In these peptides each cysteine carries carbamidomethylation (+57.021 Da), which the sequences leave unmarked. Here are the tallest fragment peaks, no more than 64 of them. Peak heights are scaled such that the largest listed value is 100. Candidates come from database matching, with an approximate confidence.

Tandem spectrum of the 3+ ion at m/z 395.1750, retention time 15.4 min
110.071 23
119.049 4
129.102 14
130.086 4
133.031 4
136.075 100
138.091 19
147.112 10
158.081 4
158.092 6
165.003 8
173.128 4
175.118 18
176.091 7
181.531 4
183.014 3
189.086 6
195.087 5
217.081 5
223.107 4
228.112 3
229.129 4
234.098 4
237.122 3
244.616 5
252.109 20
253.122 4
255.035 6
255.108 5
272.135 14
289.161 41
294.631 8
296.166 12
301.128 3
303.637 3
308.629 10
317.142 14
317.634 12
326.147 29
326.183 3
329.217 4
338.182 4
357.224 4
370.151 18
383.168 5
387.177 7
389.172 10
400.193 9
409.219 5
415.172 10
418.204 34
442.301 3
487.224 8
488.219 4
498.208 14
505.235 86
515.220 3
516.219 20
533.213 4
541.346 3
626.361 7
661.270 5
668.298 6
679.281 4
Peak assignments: {"y1 +R": 175.12, "y2 +N": 289.16, "y3 +E": 418.20, "y4 +S": 505.24, "y4++": 253.12, "y5 +Y": 668.30, "b3 +GGH": 252.11, "b4 +Y": 415.17, "b5 +T": 516.22, "b6 +Y": 679.28, "y1-NH3": 158.09, "y2-NH3": 272.14, "y3-H2O": 400.19, "y4-H2O": 487.22, "b3-H2O": 234.10, "b5-H2O": 498.21, "b6-H2O": 661.27, "a4": 387.18, "precursor-H2O+++": 389.17, "internal SE-CO": 189.09, "internal GH": 195.09, "internal SE": 217.08, "internal HY": 301.13, "imm H": 110.07, "imm Y": 136.08}
Best candidate: GGHYTYSENR
Probability correct: 99%
Modified residues: none
Chemical formula: C50H70N16O18
Mass error: -1.9 ppm
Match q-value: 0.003

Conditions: Material from Homo sapiens was analysed. Conditions of this sample: strain: K562; material: whole cells; treatment: in vivo crosslinking with DSBSO; dose: 2 mM DSBSO; extract: DBCO bead affinity enrichment of crosslinked peptides, size exclusion fractionation; fraction: SEC fraction 10. Proteolytic enzyme: trypsin. Setup: Orbitrap Eclipse, HCD.